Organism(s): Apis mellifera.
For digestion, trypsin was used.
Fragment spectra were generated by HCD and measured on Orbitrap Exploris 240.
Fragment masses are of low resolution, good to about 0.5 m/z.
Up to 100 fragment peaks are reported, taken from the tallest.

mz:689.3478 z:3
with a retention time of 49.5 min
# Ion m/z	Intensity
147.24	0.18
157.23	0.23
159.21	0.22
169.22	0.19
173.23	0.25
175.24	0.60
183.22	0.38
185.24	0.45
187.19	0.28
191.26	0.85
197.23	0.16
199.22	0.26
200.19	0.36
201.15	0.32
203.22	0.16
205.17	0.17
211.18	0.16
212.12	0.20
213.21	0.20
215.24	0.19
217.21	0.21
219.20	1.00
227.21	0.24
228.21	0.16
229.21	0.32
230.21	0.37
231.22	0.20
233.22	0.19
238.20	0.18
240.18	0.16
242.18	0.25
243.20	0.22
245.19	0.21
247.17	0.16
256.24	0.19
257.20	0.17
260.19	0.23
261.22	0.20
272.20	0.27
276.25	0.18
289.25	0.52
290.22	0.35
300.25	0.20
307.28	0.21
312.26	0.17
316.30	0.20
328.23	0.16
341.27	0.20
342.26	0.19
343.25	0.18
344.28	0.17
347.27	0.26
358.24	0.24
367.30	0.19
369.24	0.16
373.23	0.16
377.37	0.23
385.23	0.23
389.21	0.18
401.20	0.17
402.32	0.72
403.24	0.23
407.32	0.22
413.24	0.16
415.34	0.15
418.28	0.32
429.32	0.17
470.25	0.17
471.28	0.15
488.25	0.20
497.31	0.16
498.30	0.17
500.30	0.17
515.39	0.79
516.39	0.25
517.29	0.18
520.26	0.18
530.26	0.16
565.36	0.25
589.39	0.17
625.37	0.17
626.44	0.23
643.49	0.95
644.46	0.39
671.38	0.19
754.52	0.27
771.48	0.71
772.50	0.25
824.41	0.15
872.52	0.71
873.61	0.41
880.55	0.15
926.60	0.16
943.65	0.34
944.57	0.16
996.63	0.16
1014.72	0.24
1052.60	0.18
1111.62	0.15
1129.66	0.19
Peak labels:
  175.24 y1 +R
  289.25 y2 +N
  402.32 y3 +L
  515.39 y4 +L
  643.49 y5 +Q
  771.48 y6 +Q
  872.52 y7 +T
  943.65 y8 +A
  1014.72 y9 +A
  1129.66 y10 +D
  219.20 b2 +AF
  418.28 b4 +AQ
  824.41 b8
  1052.60 b10 +LD
  626.44 y5-NH3
  754.52 y6-NH3
  926.60 y8-NH3
  401.20 b4-NH3
  191.26 a2
  272.20 b3-H2O or y2-NH3
  565.36 b5 or y10++
  403.24 y3 isotope
  516.39 y4 isotope
  644.46 y5 isotope
  772.50 y6 isotope
  873.61 y7 isotope
  944.57 y8 isotope
Best candidate: AFAQFGSDLDAATQQLLNR (99%)
PTMs: none | Formula: C90H140N26O30 | Theoretical neutral mass: 2065.0229 Da | Error: -0.6 ppm | Bonds covered: 13 of 18 | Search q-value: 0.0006 | Protein match: ATP synthase subunit alpha (409114, A0A7M7R5I4) | Residues: 439-457 | Organism: Apis mellifera | Neutral mass: 2065.022 Da | Peptide ends: one end was not made by the enzyme | Stretches of unproven order: A1-F2, A3-Q4, F5-D8